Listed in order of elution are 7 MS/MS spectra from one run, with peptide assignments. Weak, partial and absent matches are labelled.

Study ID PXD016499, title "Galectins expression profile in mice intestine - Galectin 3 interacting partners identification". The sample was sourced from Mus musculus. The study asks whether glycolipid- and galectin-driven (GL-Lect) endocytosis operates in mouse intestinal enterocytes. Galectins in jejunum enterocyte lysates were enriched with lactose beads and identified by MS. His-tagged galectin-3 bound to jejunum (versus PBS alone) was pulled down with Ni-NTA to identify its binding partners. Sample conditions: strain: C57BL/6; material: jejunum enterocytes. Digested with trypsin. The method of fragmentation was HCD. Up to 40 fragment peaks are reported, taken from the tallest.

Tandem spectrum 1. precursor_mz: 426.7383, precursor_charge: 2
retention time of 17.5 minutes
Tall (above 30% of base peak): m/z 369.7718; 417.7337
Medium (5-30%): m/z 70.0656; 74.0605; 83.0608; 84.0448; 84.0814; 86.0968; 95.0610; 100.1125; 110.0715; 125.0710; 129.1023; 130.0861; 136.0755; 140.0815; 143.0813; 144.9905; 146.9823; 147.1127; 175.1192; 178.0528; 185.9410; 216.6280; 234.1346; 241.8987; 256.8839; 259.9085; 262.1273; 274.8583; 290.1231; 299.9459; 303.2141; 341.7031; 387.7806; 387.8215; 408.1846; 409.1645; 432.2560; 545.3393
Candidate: [+26.0157]-GHSLREK - uncertain
Fragment ions: 84.0448 -> b1 | 84.0814 -> imm(K-NH3) | 86.0968 -> imm(L/I) | 110.0715 -> imm(H) | 129.1023 -> y1-H2O | 130.0861 -> y1-NH3 | 147.1127 -> y1 | 290.1231 -> b3-H2O | 417.7337 -> precursor-H2O^2 | 432.2560 -> y3 | 545.3393 -> y4

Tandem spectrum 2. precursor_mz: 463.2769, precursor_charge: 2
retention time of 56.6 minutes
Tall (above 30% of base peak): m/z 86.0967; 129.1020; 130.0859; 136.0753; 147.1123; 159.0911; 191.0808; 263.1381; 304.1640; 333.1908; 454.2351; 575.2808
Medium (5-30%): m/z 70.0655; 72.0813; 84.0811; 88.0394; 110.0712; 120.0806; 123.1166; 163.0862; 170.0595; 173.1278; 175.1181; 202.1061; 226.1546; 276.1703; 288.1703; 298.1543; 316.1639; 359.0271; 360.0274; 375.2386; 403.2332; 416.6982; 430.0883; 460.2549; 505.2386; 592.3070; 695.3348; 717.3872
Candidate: none found

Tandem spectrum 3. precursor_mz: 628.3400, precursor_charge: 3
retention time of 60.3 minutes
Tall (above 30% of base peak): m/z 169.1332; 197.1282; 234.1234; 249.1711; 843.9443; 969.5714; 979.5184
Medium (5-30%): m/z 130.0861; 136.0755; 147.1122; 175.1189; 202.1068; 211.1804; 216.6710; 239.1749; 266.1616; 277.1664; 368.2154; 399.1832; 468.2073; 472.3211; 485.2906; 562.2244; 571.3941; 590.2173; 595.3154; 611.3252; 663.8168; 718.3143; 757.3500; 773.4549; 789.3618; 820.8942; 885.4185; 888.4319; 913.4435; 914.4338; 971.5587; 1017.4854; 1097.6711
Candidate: [+26.0157]-VASDSYHKPVSDVALLR - favoured
Fragment ions: 136.0755 -> imm(Y) | 169.1332 -> a2 | 175.1189 -> y1 | 197.1282 -> b2 | 266.1616 -> int HK | 399.1832 -> b4 | 468.2073 -> b5-H2O | 472.3211 -> y4 | 485.2906 -> y9^2 | 571.3941 -> y5 | 773.4549 -> y7 | 843.9443 -> y15^2 | 914.4338 -> b8 | 969.5714 -> y9 | 1097.6711 -> y10

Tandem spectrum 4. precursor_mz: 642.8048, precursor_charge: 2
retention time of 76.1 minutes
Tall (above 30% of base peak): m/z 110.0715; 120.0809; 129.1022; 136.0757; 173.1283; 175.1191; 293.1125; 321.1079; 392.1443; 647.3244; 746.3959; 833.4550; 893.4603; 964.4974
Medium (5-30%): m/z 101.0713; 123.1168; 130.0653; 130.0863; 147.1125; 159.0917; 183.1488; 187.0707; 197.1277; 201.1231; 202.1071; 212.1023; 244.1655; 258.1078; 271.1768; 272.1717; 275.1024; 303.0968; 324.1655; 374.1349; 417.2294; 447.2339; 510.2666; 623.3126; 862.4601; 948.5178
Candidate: [+42.0106]-DYAFVHFTSR - uncertain
Fragment ions: 110.0715 -> imm(H) | 120.0809 -> imm(F) | 136.0757 -> imm(Y) | 175.1191 -> y1 | 293.1125 -> a2 | 303.0968 -> b2-H2O | 321.1079 -> b2 | 324.1655 -> y5^2 | 374.1349 -> b3-H2O | 392.1443 -> b3 | 447.2339 -> y7^2 | 510.2666 -> y4 | 647.3244 -> y5 | 746.3959 -> y6 | 893.4603 -> y7 | 964.4974 -> y8

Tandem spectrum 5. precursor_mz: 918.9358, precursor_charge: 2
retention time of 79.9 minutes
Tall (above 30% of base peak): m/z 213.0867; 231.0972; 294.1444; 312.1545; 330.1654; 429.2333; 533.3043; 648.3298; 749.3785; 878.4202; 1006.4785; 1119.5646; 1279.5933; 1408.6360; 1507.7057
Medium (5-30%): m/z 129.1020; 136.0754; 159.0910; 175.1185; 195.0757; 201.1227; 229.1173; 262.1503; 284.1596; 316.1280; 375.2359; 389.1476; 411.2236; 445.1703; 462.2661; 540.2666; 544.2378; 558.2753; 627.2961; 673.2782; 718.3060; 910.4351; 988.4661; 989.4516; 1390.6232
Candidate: [+42.0106]-STVVEC[+57.0215]LQETDASLSR - probable
Fragment ions: 175.1185 -> y1 | 201.1227 -> int TV | 213.0867 -> b2-H2O | 229.1173 -> int VE | 231.0972 -> b2 | 262.1503 -> y2 | 312.1545 -> b3-H2O | 330.1654 -> b3 | 375.2359 -> y3 | 389.1476 -> int VEC[+57.0215] | 411.2236 -> b4-H2O | 429.2333 -> b4 | 462.2661 -> y4 | 533.3043 -> y5 | 540.2666 -> b5-H2O | 558.2753 -> b5 | 648.3298 -> y6 | 718.3060 -> b6 | 749.3785 -> y7 | 878.4202 -> y8 | 988.4661 -> y9-H2O | 989.4516 -> y9-NH3 | 1006.4785 -> y9 | 1119.5646 -> y10 | 1279.5933 -> y11 | 1390.6232 -> y12-H2O | 1408.6360 -> y12 | 1507.7057 -> y13

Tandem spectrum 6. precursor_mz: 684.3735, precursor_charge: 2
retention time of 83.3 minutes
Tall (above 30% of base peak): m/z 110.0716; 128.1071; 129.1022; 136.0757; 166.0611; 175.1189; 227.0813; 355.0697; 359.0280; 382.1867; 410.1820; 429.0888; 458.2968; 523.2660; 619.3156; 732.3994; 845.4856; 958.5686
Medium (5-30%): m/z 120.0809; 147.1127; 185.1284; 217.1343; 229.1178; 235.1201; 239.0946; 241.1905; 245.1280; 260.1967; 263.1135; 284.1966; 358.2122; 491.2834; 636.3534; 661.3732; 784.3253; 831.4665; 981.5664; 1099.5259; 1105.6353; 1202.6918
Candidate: [+27.9949]-HPFLLLGTTANR - probable
Fragment ions: 110.0716 -> imm(H) | 120.0809 -> imm(F) | 166.0611 -> b1 | 175.1189 -> y1 | 217.1343 -> int PF-CO | 235.1201 -> a2 | 245.1280 -> int PF | 263.1135 -> b2 | 284.1966 -> int LLG | 358.2122 -> int PFL | 382.1867 -> a3 | 410.1820 -> b3 | 523.2660 -> b4 | 619.3156 -> y6 | 636.3534 -> b5 | 732.3994 -> y7 | 845.4856 -> y8 | 958.5686 -> y9 | 1105.6353 -> y10 | 1202.6918 -> y11

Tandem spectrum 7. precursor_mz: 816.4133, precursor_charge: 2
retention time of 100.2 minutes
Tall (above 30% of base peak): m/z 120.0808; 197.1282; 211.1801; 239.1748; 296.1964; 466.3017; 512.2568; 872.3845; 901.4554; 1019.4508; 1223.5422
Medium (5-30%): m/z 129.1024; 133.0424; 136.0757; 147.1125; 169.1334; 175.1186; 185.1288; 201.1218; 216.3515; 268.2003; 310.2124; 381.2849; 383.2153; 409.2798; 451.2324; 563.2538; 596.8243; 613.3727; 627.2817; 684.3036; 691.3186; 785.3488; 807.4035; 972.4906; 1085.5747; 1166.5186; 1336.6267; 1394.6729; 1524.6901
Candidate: [+26.0157]-LGVLGFFSTGDEHAR - probable
Fragment ions: 120.0808 -> imm(F) | 169.1334 -> a2 | 175.1186 -> y1 | 197.1282 -> b2 | 268.2003 -> a3 | 296.1964 -> b3 | 381.2849 -> a4 | 383.2153 -> y3 | 409.2798 -> b4 | 466.3017 -> b5 | 512.2568 -> y4 | 613.3727 -> b6 | 627.2817 -> y5 | 684.3036 -> y6 | 785.3488 -> y7 | 807.4035 -> precursor-H2O^2 | 872.3845 -> y8 | 1019.4508 -> y9 | 1166.5186 -> y10 | 1223.5422 -> y11 | 1336.6267 -> y12